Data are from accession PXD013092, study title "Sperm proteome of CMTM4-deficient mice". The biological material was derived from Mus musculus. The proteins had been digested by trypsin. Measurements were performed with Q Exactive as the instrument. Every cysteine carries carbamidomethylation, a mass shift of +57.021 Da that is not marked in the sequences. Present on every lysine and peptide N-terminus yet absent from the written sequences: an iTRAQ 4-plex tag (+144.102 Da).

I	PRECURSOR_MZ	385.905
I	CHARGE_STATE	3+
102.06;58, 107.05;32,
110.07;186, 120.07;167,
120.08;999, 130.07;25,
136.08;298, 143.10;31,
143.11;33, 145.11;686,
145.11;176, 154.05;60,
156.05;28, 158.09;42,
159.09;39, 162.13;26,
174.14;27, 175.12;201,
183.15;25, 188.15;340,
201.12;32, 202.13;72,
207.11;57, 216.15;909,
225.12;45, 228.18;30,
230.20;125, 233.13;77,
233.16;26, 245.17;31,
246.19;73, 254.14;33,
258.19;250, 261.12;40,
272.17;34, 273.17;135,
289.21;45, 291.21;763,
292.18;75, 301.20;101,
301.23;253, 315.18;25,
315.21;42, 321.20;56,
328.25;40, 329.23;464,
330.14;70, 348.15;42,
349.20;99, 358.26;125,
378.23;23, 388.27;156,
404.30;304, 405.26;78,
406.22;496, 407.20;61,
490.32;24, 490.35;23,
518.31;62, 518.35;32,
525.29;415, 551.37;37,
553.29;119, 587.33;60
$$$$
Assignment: IPYSFIK
Confidence: very likely
Chemical formula: C52[13C]6H90N10[15N]2O12
Matched intensity: 39%
Protein: Palmitoyl-protein thioesterase ABHD10, mitochondrial (Abhd10, Q6PE15)
Location: 208-214
Organism: Mus musculus
Fragment matches:
imm(F) 120.08
y1 291.21
cleaved tag 145.11
y2 404.30
imm(Y) 136.08
b1 258.19
a1 230.20
internal PYS-18 330.14
b3 518.31
b4-18 587.33
internal PYS 348.15
y3 551.37
a3 490.32